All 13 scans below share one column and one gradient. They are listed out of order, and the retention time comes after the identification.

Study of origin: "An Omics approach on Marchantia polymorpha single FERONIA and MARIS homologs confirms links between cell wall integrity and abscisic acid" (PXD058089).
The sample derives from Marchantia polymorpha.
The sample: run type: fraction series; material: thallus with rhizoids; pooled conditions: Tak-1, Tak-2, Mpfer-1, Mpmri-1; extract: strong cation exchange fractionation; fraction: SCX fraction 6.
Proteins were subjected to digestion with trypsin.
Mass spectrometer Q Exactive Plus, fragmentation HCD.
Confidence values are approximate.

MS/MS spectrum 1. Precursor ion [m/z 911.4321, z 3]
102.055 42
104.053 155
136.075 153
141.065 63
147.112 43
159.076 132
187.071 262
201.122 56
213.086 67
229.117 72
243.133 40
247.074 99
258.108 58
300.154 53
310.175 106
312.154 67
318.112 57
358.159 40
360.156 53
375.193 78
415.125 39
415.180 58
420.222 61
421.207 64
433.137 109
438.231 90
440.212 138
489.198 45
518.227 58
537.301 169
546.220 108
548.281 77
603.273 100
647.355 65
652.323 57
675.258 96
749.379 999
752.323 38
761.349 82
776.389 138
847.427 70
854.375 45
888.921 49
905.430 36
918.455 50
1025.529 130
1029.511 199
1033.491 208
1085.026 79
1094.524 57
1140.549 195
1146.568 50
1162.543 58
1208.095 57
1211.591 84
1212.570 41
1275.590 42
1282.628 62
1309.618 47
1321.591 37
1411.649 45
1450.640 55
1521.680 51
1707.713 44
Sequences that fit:
  GEMDLEPLAHEVEAADLYPDVQYK (confident, 99%)
What each peak is: {"y1": 147.112, "y2": 310.175, "y3": 438.231, "y4": 537.301, "y5": 652.323, "y6": 749.379, "y6++": 375.193, "y8": 1025.529, "y9": 1140.549, "y10": 1211.591, "y11": 1282.628, "y12": 1411.649, "y15++": 888.921, "y18++": 1029.511, "y21++": 1208.095, "b2": 187.071, "b3": 318.112, "b4": 433.137, "b5": 546.220, "b6": 675.258, "b12": 1321.591, "b13": 1450.640, "b14": 1521.680, "b14++": 761.349, "b16++": 854.375, "y3-H2O": 420.222, "y3-NH3": 421.207, "y19-H2O++": 1085.026, "b4-H2O": 415.125, "a2": 159.076, "a5": 518.227, "p-H2O+++": 905.430, "DL-CO internal": 201.122, "PD internal": 213.086, "DL internal": 229.117, "LE internal": 243.133, "MD internal": 247.074, "AAD internal": 258.108, "VEA internal": 300.154, "PDV internal": 312.154, "DLE internal": 358.159, "MDL internal": 360.156, "PDVQ internal": 440.212, "EMDL internal": 489.198, "PLAHE internal": 548.281, "PDVQY internal": 603.273, "Imm-E": 102.055, "Imm-M": 104.053, "Imm-Y": 136.075}
Retention time: 90.0 min

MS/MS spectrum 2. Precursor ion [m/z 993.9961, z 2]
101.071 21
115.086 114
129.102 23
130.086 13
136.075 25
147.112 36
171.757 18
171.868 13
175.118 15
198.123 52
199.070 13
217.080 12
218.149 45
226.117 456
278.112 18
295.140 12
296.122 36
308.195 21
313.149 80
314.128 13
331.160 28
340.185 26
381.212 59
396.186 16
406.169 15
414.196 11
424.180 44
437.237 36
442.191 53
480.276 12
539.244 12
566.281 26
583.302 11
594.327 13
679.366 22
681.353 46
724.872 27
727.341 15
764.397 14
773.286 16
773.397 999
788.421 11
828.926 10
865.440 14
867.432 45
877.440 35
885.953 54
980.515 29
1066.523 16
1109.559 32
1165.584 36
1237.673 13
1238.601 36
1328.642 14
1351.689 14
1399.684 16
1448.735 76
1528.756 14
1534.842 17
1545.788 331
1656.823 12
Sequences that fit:
  ESPQPPLEELWSNVYAK (confident, 99%)
What each peak is: {"y1": 147.112, "y2": 218.149, "y3": 381.212, "y4": 480.276, "y5": 594.327, "y6": 681.353, "y7": 867.432, "y8": 980.515, "y9": 1109.559, "y10": 1238.601, "y11": 1351.689, "y12": 1448.735, "y12++": 724.872, "y13": 1545.788, "y13++": 773.397, "y15++": 885.953, "b2": 217.080, "b4": 442.191, "b5": 539.244, "y1-H2O": 129.102, "y1-NH3": 130.086, "y13-NH3": 1528.756, "y13-H2O++": 764.397, "y14-NH3": 1656.823, "y15-NH3++": 877.440, "b2-H2O": 199.070, "b3-H2O": 296.122, "b4-H2O": 424.180, "a4": 414.196, "PQ-CO internal": 198.123, "PQ internal": 226.117, "SPQ-H2O internal": 295.140, "PPL internal": 308.195, "SPQ internal": 313.149, "PLE internal": 340.185, "PPLE internal": 437.237, "PPLEE internal": 566.281, "PPLEEL internal": 679.366, "Imm-Q": 101.071, "Imm-Y": 136.075}
Retention time: 91.8 min

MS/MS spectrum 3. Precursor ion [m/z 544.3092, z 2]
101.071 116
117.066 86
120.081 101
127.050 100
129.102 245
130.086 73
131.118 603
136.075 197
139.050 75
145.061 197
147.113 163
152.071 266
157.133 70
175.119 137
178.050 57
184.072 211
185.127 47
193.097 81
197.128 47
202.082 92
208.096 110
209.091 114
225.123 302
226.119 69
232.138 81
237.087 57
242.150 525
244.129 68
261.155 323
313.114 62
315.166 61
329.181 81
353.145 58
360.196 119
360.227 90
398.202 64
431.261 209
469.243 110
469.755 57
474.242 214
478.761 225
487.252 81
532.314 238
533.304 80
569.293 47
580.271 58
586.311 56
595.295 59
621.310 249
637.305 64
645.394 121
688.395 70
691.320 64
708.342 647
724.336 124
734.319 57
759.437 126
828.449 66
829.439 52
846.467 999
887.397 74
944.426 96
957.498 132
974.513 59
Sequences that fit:
  LQSNLTAVNK (confident, 99%)
What each peak is: {"y1": 147.113, "y2": 261.155, "y3": 360.227, "y4": 431.261, "y5": 532.314, "y6": 645.394, "y7": 759.437, "y8": 846.467, "b2": 242.150, "b3": 329.181, "y1-H2O": 129.102, "y1-NH3": 130.086, "y2-NH3": 244.129, "y8-H2O": 828.449, "y8-NH3": 829.439, "y9-NH3": 957.498, "y9-H2O++": 478.761, "b2-NH3": 225.123, "SN-H2O internal": 184.072, "SN internal": 202.082, "SNL internal": 315.166, "Imm-Q": 101.071}
Retention time: 34.1 min

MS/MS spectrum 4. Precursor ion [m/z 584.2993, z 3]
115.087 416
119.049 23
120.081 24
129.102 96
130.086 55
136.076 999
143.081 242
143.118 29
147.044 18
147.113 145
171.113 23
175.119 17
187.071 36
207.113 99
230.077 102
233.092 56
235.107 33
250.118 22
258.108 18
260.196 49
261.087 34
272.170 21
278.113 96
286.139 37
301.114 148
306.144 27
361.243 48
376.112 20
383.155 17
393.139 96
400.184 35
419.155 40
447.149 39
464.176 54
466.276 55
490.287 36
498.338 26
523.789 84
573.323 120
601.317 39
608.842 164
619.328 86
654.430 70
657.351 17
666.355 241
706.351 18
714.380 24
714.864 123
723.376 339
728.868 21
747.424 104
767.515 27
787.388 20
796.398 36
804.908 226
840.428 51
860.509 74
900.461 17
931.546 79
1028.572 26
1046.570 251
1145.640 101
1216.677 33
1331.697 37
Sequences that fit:
  AAYNDAVDALKEETLK (confident, 99%)
What each peak is: {"y1": 147.113, "y2": 260.196, "y3": 361.243, "y4": 490.287, "y5": 619.328, "y6": 747.424, "y7": 860.509, "y8": 931.546, "y8++": 466.276, "y9": 1046.570, "y9++": 523.789, "y10": 1145.640, "y10++": 573.323, "y11": 1216.677, "y11++": 608.842, "y12": 1331.697, "y12++": 666.355, "y13++": 723.376, "y14++": 804.908, "y15++": 840.428, "b2": 143.081, "b3": 306.144, "y1-H2O": 129.102, "y1-NH3": 130.086, "y5-H2O": 601.317, "y12-H2O++": 657.351, "y13-NH3++": 714.864, "y14-NH3++": 796.398, "a2": 115.087, "AV-CO internal": 143.118, "AV internal": 171.113, "DA internal": 187.071, "AY-CO internal": 207.113, "ND internal": 230.077, "AY internal": 235.107, "YN-CO internal": 250.118, "YN internal": 278.113, "DAV internal": 286.139, "NDA internal": 301.114, "YND internal": 393.139, "NDAV internal": 400.184, "AYND internal": 464.176, "Imm-Y": 136.076}
Retention time: 76.3 min

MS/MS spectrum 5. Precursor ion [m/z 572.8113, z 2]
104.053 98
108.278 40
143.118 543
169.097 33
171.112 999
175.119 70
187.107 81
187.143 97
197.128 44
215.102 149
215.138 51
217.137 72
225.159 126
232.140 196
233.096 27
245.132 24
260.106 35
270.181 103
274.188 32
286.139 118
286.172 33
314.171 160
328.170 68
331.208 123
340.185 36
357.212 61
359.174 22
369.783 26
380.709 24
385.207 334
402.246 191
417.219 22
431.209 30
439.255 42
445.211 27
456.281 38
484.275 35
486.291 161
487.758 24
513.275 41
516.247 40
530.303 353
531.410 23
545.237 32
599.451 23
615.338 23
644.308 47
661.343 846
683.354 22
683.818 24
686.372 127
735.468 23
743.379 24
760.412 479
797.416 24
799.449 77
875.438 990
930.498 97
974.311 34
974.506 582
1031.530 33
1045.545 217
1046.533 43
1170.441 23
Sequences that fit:
  VAVDVMQAVGR (confident, 99%)
What each peak is: {"y1": 175.119, "y2": 232.140, "y3": 331.208, "y4": 402.246, "y5": 530.303, "y6": 661.343, "y7": 760.412, "y7++": 380.709, "y8": 875.438, "y9": 974.506, "y9++": 487.758, "y10": 1045.545, "b2": 171.112, "b3": 270.181, "b4": 385.207, "b5": 484.275, "b7": 743.379, "y5-NH3": 513.275, "a2": 143.118, "a4": 357.212, "a5": 456.281, "VD-CO internal": 187.107, "VD internal": 215.102, "MQ internal": 260.106, "AVD internal": 286.139, "VDV internal": 314.171, "VMQ internal": 359.174, "VDVM internal": 445.211, "Imm-M": 104.053}
Retention time: 69.7 min

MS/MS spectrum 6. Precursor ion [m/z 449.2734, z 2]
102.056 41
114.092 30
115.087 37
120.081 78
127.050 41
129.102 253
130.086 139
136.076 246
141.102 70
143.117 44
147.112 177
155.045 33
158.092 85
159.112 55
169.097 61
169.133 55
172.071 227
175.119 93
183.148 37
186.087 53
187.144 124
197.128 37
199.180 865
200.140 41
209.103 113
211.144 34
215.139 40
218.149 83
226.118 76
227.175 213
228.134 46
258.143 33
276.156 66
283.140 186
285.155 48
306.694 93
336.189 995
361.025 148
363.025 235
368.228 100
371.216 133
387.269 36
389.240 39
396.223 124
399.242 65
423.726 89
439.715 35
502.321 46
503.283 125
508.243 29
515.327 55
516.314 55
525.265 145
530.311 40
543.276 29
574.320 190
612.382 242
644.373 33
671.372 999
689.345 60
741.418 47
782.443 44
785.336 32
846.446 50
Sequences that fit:
  LLPANLEK (confident, 99%)
What each peak is: {"y1": 147.112, "y2": 276.156, "y3": 389.240, "y4": 503.283, "y5": 574.320, "y6": 671.372, "y6++": 336.189, "b2": 227.175, "y1-H2O": 129.102, "y1-NH3": 130.086, "y2-H2O": 258.143, "a2": 199.180, "PA-CO internal": 141.102, "AN-CO internal": 158.092, "PA internal": 169.097, "LP-CO internal": 183.148, "AN internal": 186.087, "NL-CO internal": 200.140, "LP internal": 211.144, "NL internal": 228.134, "PAN internal": 283.140, "LPAN internal": 396.223, "PANLE internal": 525.265, "Imm-E": 102.056}
Retention time: 49.5 min

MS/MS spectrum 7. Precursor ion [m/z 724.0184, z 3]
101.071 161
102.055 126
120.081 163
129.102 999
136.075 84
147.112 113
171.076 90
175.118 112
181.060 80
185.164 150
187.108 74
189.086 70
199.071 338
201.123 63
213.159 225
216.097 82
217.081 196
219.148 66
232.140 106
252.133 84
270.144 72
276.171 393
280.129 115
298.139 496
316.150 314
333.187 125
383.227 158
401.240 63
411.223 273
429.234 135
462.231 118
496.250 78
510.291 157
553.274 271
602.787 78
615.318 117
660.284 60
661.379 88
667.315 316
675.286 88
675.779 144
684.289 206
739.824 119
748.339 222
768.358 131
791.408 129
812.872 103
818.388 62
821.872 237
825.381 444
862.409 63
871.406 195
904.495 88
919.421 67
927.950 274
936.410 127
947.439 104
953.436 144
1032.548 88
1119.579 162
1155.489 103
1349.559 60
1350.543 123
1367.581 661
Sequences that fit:
  ESVLVFKPDSDQGTNGYTGR (confident, 99%)
What each peak is: {"y1": 175.118, "y2": 232.140, "y3": 333.187, "y4": 496.250, "y5": 553.274, "y6": 667.315, "y7": 768.358, "y8": 825.381, "y9": 953.436, "y11": 1155.489, "y13": 1367.581, "y13++": 684.289, "y14++": 748.339, "y15++": 821.872, "y16++": 871.406, "y17++": 927.950, "b2": 217.081, "b3": 316.150, "b4": 429.234, "b17++": 919.421, "y9-NH3": 936.410, "y13-H2O": 1349.559, "y13-NH3": 1350.543, "y13-H2O++": 675.286, "y13-NH3++": 675.779, "y14-NH3++": 739.824, "y15-H2O++": 812.872, "y16-H2O++": 862.409, "b2-H2O": 199.071, "b3-H2O": 298.139, "b4-H2O": 411.223, "b5-H2O": 510.291, "a1": 102.055, "a2": 189.086, "a4": 401.240, "VL-CO internal": 185.164, "SV internal": 187.108, "VL internal": 213.159, "TN internal": 216.097, "FK internal": 276.171, "Imm-Q": 101.071, "Imm-F": 120.081, "Imm-Y": 136.075}
Looks chimeric with: ISQSQLAELTTEK (2+), giving y1 147.112, b2 201.123, y7 791.408, y8 904.495, y9 1032.548, y10 1119.579
Retention time: 66.7 min

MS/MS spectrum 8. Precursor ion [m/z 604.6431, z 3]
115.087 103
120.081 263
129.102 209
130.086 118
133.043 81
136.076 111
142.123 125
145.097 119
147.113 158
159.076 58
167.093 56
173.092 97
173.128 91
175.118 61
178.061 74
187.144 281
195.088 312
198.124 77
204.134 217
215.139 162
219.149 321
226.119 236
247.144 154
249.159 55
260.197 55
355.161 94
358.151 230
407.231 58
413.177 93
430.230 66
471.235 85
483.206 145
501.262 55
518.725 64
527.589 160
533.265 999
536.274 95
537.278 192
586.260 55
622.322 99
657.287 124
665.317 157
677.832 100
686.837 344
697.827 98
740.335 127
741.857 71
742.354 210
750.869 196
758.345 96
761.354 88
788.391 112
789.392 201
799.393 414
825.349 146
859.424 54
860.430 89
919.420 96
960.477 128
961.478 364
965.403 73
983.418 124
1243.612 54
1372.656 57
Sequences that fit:
  LTPQETEENLRAPEGK (confident, 99%)
What each peak is: {"y1": 147.113, "y2": 204.134, "y3++": 167.093, "y4": 430.230, "y5": 501.262, "y11": 1243.612, "y11++": 622.322, "y12": 1372.656, "y12++": 686.837, "y13++": 750.869, "y14+++": 533.265, "b2": 215.139, "b7": 799.393, "y1-H2O": 129.102, "y1-NH3": 130.086, "y12-H2O++": 677.832, "y13-H2O++": 741.857, "y13-NH3++": 742.354, "a2": 187.144, "PQE internal": 355.161}
Retention time: 48.1 min

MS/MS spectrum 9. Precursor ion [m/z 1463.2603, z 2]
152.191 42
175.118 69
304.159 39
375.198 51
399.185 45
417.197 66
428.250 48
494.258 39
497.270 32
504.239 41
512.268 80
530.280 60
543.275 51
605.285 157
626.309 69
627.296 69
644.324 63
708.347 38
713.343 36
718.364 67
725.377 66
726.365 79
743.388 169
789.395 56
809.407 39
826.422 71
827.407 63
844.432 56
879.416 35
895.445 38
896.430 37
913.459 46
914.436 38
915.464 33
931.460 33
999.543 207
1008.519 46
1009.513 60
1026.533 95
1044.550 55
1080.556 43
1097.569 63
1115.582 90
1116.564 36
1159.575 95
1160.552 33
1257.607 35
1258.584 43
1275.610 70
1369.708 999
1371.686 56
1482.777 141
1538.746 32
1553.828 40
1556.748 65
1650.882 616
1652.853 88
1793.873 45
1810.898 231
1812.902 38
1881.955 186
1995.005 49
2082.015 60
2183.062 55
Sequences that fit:
  SIDTLNVTSLAC[+57.0215]PALPLC[+57.0215]PLAITEAER (confident, 99%)
What each peak is: {"y1": 175.118, "y2": 304.159, "y3": 375.198, "y4": 504.239, "y5": 605.285, "y6": 718.364, "y7": 789.395, "y9": 999.543, "y10": 1159.575, "y12": 1369.708, "y13": 1482.777, "y14": 1553.828, "y15": 1650.882, "y16": 1810.898, "y17": 1881.955, "y18": 1995.005, "y20": 2183.062, "b4": 417.197, "b5": 530.280, "b6": 644.324, "b7": 743.388, "b8": 844.432, "b9": 931.460, "b10": 1044.550, "b11": 1115.582, "b12": 1275.610, "y16-NH3": 1793.873, "b4-H2O": 399.185, "b5-H2O": 512.268, "b6-H2O": 626.309, "b6-NH3": 627.296, "b7-H2O": 725.377, "b7-NH3": 726.365, "b8-H2O": 826.422, "b8-NH3": 827.407, "b9-H2O": 913.459, "b9-NH3": 914.436, "b10-H2O": 1026.533, "b11-H2O": 1097.569, "b12-H2O": 1257.607, "b12-NH3": 1258.584, "TLNV internal": 428.250}
Retention time: 97.5 min

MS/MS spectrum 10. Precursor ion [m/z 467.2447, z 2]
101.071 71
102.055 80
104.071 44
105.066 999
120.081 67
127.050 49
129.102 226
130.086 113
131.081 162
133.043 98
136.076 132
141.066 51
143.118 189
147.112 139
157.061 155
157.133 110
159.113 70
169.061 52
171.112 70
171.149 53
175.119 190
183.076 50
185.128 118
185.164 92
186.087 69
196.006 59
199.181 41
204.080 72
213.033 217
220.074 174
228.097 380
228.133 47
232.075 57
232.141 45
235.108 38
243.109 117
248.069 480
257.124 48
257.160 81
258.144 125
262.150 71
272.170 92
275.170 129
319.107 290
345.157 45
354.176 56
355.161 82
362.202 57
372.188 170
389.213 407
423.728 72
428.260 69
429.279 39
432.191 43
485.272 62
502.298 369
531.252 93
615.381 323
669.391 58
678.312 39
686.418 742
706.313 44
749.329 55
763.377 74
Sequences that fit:
  SC[+57.0215]ALINQK (confident, 99%)
What each peak is: {"y1": 147.112, "y2": 275.170, "y3": 389.213, "y4": 502.298, "y5": 615.381, "y6": 686.418, "y7++": 423.728, "b2": 248.069, "b3": 319.107, "b4": 432.191, "y1-H2O": 129.102, "y1-NH3": 130.086, "y2-H2O": 257.160, "y2-NH3": 258.144, "y3-NH3": 372.188, "y4-NH3": 485.272, "y6-NH3": 669.391, "a2": 220.074, "AL-CO internal": 157.133, "AL internal": 185.128, "C[+57.0215]A-CO internal": 204.080, "IN internal": 228.133, "C[+57.0215]A internal": 232.075, "NQ internal": 243.109, "C[+57.0215]AL internal": 345.157, "Imm-Q": 101.071, "Imm-C(cam)": 133.043}
Retention time: 25.1 min

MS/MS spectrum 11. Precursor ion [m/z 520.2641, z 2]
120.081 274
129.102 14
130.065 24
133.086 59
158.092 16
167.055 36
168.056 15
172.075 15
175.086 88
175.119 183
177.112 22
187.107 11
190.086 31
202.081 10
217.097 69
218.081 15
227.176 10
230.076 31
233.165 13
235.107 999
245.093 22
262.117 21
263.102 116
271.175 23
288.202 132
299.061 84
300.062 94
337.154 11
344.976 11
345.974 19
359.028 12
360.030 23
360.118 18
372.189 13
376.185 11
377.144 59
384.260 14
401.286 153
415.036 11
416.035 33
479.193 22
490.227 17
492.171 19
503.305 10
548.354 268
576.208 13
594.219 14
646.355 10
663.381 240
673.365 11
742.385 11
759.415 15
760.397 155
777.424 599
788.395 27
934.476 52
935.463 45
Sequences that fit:
  DFNDFLLR (confident, 99%)
What each peak is: {"y1": 175.119, "y2": 288.202, "y3": 401.286, "y4": 548.354, "y5": 663.381, "y6": 777.424, "b2": 263.102, "b3": 377.144, "b4": 492.171, "y1-NH3": 158.092, "y2-NH3": 271.175, "y3-NH3": 384.260, "y5-NH3": 646.355, "y6-H2O": 759.415, "y6-NH3": 760.397, "b2-H2O": 245.093, "b3-NH3": 360.118, "a2": 235.107, "ND-CO internal": 202.081, "LL internal": 227.176, "ND internal": 230.076, "FN internal": 262.117, "DFL internal": 376.185, "NDFL internal": 490.227, "Imm-F": 120.081}
Retention time: 85.1 min

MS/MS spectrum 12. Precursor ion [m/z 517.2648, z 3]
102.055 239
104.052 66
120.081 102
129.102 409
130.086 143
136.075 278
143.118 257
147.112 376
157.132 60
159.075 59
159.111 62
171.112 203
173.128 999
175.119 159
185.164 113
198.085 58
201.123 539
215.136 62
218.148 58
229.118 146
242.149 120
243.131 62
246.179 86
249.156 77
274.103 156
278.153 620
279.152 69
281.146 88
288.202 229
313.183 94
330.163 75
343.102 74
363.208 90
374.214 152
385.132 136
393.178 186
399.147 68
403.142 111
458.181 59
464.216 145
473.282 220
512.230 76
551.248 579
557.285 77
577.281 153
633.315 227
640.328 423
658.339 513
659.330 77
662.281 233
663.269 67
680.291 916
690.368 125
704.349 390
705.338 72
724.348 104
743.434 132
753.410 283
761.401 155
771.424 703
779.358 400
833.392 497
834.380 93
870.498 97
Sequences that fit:
  KLEEGTLVESADMK (confident, 99%)
What each peak is: {"y1": 147.112, "y2": 278.153, "y3": 393.178, "y4": 464.216, "y5": 551.248, "y6": 680.291, "y7": 779.358, "b5++": 279.152, "b6": 658.339, "b7": 771.424, "b8": 870.498, "y1-H2O": 129.102, "y1-NH3": 130.086, "y6-H2O": 662.281, "y6-NH3": 663.269, "b6-H2O": 640.328, "b7-H2O": 753.410, "GT internal": 159.075, "VE-CO internal": 201.123, "TL internal": 215.136, "VE internal": 229.118, "LE internal": 243.131, "SAD internal": 274.103, "ESAD internal": 403.142, "Imm-E": 102.055, "Imm-M": 104.052}
Retention time: 52.0 min

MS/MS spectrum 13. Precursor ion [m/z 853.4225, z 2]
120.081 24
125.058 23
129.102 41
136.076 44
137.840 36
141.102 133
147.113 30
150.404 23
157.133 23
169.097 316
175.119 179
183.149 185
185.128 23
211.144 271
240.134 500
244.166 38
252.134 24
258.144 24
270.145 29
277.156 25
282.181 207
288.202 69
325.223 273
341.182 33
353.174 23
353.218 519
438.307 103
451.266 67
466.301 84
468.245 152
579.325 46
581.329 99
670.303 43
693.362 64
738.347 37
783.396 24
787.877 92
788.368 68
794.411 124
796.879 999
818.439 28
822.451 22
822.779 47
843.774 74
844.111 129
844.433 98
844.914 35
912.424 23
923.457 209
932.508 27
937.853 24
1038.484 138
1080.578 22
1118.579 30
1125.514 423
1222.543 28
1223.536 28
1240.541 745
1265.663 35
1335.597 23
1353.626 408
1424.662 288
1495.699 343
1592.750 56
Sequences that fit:
  IPAALDSDETNQYLR (confident, 99%)
What each peak is: {"y1": 175.119, "y2": 288.202, "y3": 451.266, "y4": 579.325, "y5": 693.362, "y6": 794.411, "y7": 923.457, "y8": 1038.484, "y9": 1125.514, "y10": 1240.541, "y11": 1353.626, "y12": 1424.662, "y13": 1495.699, "y14": 1592.750, "y14++": 796.879, "b2": 211.144, "b3": 282.181, "b4": 353.218, "b5": 466.301, "b6": 581.329, "b9": 912.424, "y14-H2O++": 787.877, "y14-NH3++": 788.368, "a2": 183.149, "a4": 325.223, "a5": 438.307, "p-NH3++": 844.914, "PA-CO internal": 141.102, "AL-CO internal": 157.133, "PA internal": 169.097, "AL internal": 185.128, "PAA internal": 240.134, "YL internal": 277.156, "PAALD internal": 468.245, "Imm-Y": 136.076}
Retention time: 73.4 min